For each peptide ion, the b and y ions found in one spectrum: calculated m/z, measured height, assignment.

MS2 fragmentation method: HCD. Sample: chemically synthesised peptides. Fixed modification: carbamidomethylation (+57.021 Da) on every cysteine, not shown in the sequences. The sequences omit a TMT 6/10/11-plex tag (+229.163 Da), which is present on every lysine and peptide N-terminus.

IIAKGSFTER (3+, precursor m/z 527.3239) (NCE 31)
175.119[100](y1) 203.108[1](y3²⁺) 304.162[4](y2) 343.254[30](b1) 405.209[2](y3) 442.820[15](b4²⁺)
456.338[11](b2) 471.331[9](b5²⁺) 514.847[24](b6²⁺) 562.817[19](y8²⁺) 588.381[30](b7²⁺) 619.359[55](y9²⁺)
638.905[34](b8²⁺) 639.310[2](y5) 696.331[7](y6) 703.426[99](b9²⁺)

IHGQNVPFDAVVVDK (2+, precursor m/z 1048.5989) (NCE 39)
343.254[54](b1) 376.276[100](y1) 480.313[40](b2) 491.303[30](y2) 537.335[15](b3) 590.371[35](y3)
619.330[10](b9²⁺) 654.849[8](b10²⁺) 665.393[21](b4) 689.440[29](y4) 779.436[81](b5) 780.435[22](y12²⁺)
788.508[9](y5) 859.545[35](y6) 878.505[67](b6) 1218.693[60](y9) 1237.653[20](b9) 1308.690[7](b10)
1317.762[6](y10) 1506.827[4](b12)

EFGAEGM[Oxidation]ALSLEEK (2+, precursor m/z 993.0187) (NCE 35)
359.213[100](b1) 376.276[75](y1) 505.318[56](y2) 506.281[39](b2) 563.303[32](b3) 634.340[65](b4)
747.445[28](y4) 763.382[49](b5) 820.404[28](b6) 834.477[58](y5) 947.561[26](y6) 967.439[10](b7)
1018.598[27](y7) 1038.476[8](b8) 1151.560[6](b9) 1222.655[5](y9) 1238.592[4](b10) 1351.677[4](b11)

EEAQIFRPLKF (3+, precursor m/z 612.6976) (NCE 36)
166.086[3](y1) 359.213[13](b1) 367.244[8](y4²⁺) 445.295[3](y5²⁺) 488.255[21](b2) 518.829[4](y6²⁺)
523.344[23](y2) 552.306[34](b7²⁺) 559.292[23](b3) 575.371[5](y7²⁺) 636.428[12](y3) 639.400[4](y8²⁺)
657.374[4](b9²⁺) 674.919[31](y9²⁺) 687.351[77](b4) 733.481[100](y4) 739.440[24](y10²⁺) 800.435[43](b5)
947.504[12](b6) 1036.651[2](y6) 1103.605[2](b7) 1149.735[2](y7) 1277.793[1](y8) 1313.741[2](b9)

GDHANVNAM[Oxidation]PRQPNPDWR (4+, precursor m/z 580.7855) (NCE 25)
270.142[40](b3²⁺) 305.661[33](b4²⁺) 361.198[100](y2) 362.682[67](b5²⁺) 402.219[7](b2) 412.217[27](b6²⁺)
469.238[13](b7²⁺) 504.757[13](b8²⁺) 539.278[27](b3) 573.278[7](y4) 578.274[20](b9²⁺) 583.297[20](y9²⁺)
653.981[33](b16³⁺) 692.333[13](y11²⁺) 749.354[33](y12²⁺) 798.889[20](y13²⁺) 855.910[27](y14²⁺)

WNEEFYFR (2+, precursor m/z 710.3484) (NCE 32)
175.119[76](y1) 322.187[8](y2) 416.250[32](b1) 485.251[10](y3) 530.292[16](b2) 632.319[53](y4)
659.335[39](b3) 761.362[37](y5) 788.378[93](b4) 890.404[14](y6) 935.446[100](b5) 1004.447[53](y7)
1098.509[74](b6) 1245.578[37](b7)

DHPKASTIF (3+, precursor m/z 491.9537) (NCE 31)
166.086[36](y1) 241.632[10](b2²⁺) 279.170[10](y2) 345.197[17](b1) 468.787[26](b4²⁺) 482.256[61](b2)
504.306[23](b5²⁺) 547.822[33](b6²⁺) 598.345[100](b7²⁺) 654.887[24](b8²⁺)